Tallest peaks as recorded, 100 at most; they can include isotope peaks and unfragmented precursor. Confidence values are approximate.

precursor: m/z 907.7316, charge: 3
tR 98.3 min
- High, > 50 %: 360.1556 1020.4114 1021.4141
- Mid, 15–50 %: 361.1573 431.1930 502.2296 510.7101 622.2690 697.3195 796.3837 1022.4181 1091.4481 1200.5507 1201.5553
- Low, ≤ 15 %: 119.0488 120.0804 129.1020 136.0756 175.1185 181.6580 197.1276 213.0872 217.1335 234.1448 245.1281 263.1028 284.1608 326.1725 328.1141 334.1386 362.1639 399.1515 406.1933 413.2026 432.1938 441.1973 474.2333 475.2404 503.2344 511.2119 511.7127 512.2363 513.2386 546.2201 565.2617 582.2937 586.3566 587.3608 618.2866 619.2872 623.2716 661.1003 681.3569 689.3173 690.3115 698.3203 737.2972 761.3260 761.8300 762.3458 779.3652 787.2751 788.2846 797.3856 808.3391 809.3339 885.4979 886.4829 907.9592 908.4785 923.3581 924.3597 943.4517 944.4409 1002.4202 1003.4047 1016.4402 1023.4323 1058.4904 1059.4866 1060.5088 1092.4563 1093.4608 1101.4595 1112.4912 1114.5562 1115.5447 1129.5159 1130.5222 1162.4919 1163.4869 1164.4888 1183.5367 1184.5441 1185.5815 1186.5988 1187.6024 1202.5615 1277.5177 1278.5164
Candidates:
#1 DPDIAGQVFDAAPFDAAPDADSEGDSK (99%)
Modifications: none
Chemical formula: C116H169N29O47
Matched intensity: 76%
Cleavages seen: 19 of 26
Taxon: Mycobacterium tuberculosis
Measured neutral mass: 2720.173 Da
Residues whose order the peaks leave open: D1-P2, G6-Q7, D10-A11, P13-F14, S22-E23, G24-D25, S26-K27
Ion assignments: y10+ at 1020.4114; y10+ iso1 at 1021.4141; internal-PFD at 360.1556; b12+ iso1 at 1201.5553; internal-APFD at 431.1930; b12+ at 1200.5507; y10+ iso2 at 1022.4181; b8+ at 796.3837; y6+ at 622.2690; y10++ at 510.7101; internal-PFDAA at 502.2296; internal-PFD iso1 at 361.1573; b7+ at 697.3195; y11+ at 1091.4481; b3+ at 328.1141; b11+ at 1129.5159; y10++ iso1 at 511.2119; b8+ iso1 at 797.3856; b11+ iso1 at 1130.5222; internal-PF-CO at 217.1335; b12+ iso2 at 1202.5615; y2+ at 234.1448; y8+ at 808.3391; y11+ iso1 at 1092.4563; internal-APFD iso1 at 432.1938; y9+ at 923.3581; y12+ at 1162.4919; b7+ iso1 at 698.3203; b5+ at 512.2363; internal-FD at 263.1028; b4+ at 441.1973; b2+ at 213.0872; imm(F) at 120.0804; internal-PF at 245.1281; y4+ at 406.1933; y12+ iso1 at 1163.4869; y15++ at 761.3260; y13+ iso1 at 1278.5164; y13+ at 1277.5177; y9+ iso1 at 924.3597; b12-NH3+ at 1183.5367; y11+ iso2 at 1093.4608; a4+ at 413.2026; internal-PDAD at 399.1515; y6+ iso1 at 623.2716; y15++ iso1 at 761.8300; y12+ iso2 at 1164.4888; b11-NH3+ at 1112.4912; b9+ at 943.4517; internal-FDA at 334.1386; y10++ iso2 at 511.7127; b8-NH3+ at 779.3652; b12-NH3+ iso1 at 1184.5441; y1-H2O+ at 129.1020; b5+ iso1 at 513.2386; internal-PFDAA iso1 at 503.2344; y7+ at 737.2972; internal-PFD iso2 at 362.1639; internal-PDI at 326.1725

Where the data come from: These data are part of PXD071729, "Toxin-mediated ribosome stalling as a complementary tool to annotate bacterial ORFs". The biological source of the sample is Mycobacterium tuberculosis H37Rv. Proteolysis: trypsin. Spectra from Orbitrap Eclipse.